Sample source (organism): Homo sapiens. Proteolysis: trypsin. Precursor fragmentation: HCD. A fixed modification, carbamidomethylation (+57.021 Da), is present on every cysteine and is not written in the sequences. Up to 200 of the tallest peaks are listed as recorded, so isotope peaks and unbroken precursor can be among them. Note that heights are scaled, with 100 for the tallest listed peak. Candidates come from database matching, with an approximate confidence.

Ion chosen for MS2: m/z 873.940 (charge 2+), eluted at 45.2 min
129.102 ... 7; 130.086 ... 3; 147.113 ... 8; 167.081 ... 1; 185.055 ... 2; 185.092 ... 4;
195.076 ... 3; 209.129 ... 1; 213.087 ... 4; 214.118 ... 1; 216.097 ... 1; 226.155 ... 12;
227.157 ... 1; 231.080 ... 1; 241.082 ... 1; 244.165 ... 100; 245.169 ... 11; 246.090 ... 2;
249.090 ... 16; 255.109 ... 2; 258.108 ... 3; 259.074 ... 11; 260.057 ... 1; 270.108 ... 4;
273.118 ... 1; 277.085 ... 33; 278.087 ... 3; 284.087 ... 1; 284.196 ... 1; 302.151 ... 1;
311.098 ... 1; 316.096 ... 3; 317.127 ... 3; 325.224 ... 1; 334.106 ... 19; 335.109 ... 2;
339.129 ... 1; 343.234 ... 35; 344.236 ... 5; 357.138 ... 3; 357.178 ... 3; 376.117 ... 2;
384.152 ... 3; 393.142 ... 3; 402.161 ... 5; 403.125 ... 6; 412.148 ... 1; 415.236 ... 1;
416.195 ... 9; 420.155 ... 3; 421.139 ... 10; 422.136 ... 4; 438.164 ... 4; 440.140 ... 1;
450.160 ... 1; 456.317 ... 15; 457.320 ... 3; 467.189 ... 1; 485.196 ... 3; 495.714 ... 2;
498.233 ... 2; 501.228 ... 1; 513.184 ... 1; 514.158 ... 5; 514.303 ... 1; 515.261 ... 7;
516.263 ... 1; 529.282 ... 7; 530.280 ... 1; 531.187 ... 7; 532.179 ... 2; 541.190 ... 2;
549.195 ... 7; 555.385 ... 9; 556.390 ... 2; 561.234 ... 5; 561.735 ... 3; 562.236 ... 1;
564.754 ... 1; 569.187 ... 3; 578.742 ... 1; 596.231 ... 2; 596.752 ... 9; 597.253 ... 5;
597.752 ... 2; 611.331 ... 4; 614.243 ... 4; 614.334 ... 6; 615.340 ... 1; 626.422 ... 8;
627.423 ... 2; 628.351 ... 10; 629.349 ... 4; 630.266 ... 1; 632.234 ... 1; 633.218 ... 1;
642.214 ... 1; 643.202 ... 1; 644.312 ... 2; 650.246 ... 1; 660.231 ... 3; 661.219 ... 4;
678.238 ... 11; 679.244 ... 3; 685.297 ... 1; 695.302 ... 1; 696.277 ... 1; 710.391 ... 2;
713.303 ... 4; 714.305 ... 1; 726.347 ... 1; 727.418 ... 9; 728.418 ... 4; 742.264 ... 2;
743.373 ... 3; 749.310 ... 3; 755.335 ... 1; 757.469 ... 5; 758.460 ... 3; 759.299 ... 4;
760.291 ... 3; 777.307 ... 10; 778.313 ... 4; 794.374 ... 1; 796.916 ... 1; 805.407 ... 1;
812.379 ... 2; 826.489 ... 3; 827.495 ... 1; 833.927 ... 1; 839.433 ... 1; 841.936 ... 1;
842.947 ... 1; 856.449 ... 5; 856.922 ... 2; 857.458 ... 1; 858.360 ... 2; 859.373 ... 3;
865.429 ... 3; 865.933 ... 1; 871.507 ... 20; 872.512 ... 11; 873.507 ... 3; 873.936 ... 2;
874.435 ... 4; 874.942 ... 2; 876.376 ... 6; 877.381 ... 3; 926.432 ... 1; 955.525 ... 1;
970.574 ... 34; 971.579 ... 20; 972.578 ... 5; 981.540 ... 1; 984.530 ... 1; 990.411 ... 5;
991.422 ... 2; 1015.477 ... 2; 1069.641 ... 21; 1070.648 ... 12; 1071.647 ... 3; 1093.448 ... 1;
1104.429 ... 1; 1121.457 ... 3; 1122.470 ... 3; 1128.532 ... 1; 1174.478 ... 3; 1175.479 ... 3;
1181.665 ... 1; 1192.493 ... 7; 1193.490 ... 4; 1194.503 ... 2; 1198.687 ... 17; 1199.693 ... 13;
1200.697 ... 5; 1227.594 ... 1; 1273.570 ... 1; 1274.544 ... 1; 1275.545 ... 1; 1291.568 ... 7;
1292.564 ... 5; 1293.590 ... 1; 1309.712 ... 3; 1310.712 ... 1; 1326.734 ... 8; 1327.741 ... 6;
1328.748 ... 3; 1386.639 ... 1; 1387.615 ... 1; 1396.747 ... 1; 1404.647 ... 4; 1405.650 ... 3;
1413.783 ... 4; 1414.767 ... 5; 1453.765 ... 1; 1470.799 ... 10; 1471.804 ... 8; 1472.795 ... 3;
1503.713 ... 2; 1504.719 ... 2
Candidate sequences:
1. M(ox)EGSQEVVNMAVIVPK (prob. 99%)
Theoretical neutral mass: 1745.8692 Da; Cleavages seen: 14 of 15; Source protein: WD repeat and FYVE domain-containing protein 2 (WDFY2, Q96P53); Observed mass: 1745.865 Da; Stretches of unproven order: M1-E2
What each peak is: 147.113 (y1+ +K), 244.165 (y2+ +P), 343.234 (y3+ +V), 456.317 (y4+ +I), 555.385 (y5+ +V), 626.422 (y6+ +A), 757.469 (y7+ +M), 871.507 (y8+ +N), 970.574 (y9+ +V), 1069.641 (y10+ +V), 1198.687 (y11+ +E), 1326.734 (y12+ +Q), 1413.783 (y13+ +S), 1470.799 (y14+ +G), 277.085 (b2+ +M(ox)E), 334.106 (b3+ +G), 421.139 (b4+ +S), 549.195 (b5+ +Q), 678.238 (b6+ +E), 777.307 (b7+ +V), 876.376 (b8+ +V), 990.411 (b9+ +N), 1121.457 (b10+ +M), 1192.493 (b11+ +A), 1291.568 (b12+ +V), 1404.647 (b13+ +I), 1503.713 (b14+ +V), 129.102 (y1-H2O+), 130.086 (y1-NH3+), 226.155 (y2-H2O+), 325.224 (y3-H2O+), 1181.665 (y11-NH3+), 1309.712 (y12-NH3+), 1396.747 (y13-NH3+), 1453.765 (y14-NH3+), 213.087 (b2-CH4SO+), 259.074 (b2-H2O+), 270.108 (b3-CH4SO+), 316.096 (b3-H2O+), 357.138 (b4-CH4SO+), 403.125 (b4-H2O+), 485.196 (b5-CH4SO+), 531.187 (b5-H2O+), 614.243 (b6-CH4SO+), 660.231 (b6-H2O+), 759.299 (b7-H2O+), 812.379 (b8-CH4SO+), 858.360 (b8-H2O+), 1104.429 (b10-NH3+), 1174.478 (b11-H2O+), 1175.479 (b11-NH3+), 1274.544 (b12-NH3+), 1386.639 (b13-H2O+), 1387.615 (b13-NH3+), 249.090 (a2+), 393.142 (a4+), 650.246 (a6+), 749.310 (a7+), 841.936 (precursor-CH4SO++), 865.429 (precursor-NH3++), 873.936 (precursor++), 214.118 (internal-VN), 216.097 (internal-SQ), 246.090 (internal-NM), 255.109 (internal-GSQ-H2O), 258.108 (internal-QE), 273.118 (internal-GSQ), 284.196 (internal-AVI), 302.151 (internal-MAV), 317.127 (internal-NMA), 357.178 (internal-QEV), 402.161 (internal-EGSQ), 415.236 (internal-MAVI), 416.195 (internal-VNMA), 227.157 (y2-H2O+ iso1), 245.169 (y2+ iso1), 278.087 (b2+ iso1), 335.109 (b3+ iso1), 344.236 (y3+ iso1), 457.320 (y4+ iso1), 556.390 (y5+ iso1), 627.423 (y6+ iso1), 679.244 (b6+ iso1), 778.313 (b7+ iso1), 865.933 (precursor-NH3++ iso1), 872.512 (y8+ iso1), 874.435 (precursor++ iso1), 874.942 (precursor++ iso2), 877.381 (b8+ iso1), 971.579 (y9+ iso1), 972.578 (y9+ iso2), 991.422 (b9+ iso1), 1070.648 (y10+ iso1), 1071.647 (y10+ iso2), 1122.470 (b10+ iso1), 1193.490 (b11+ iso1), 1194.503 (b11+ iso2), 1199.693 (y11+ iso1), 1200.697 (y11+ iso2), 1275.545 (b12-NH3+ iso1), 1292.564 (b12+ iso1), 1310.712 (y12-NH3+ iso1), 1327.741 (y12+ iso1), 1328.748 (y12+ iso2), 1405.650 (b13+ iso1), 1471.804 (y14+ iso1), 1472.795 (y14+ iso2), 1504.719 (b14+ iso1)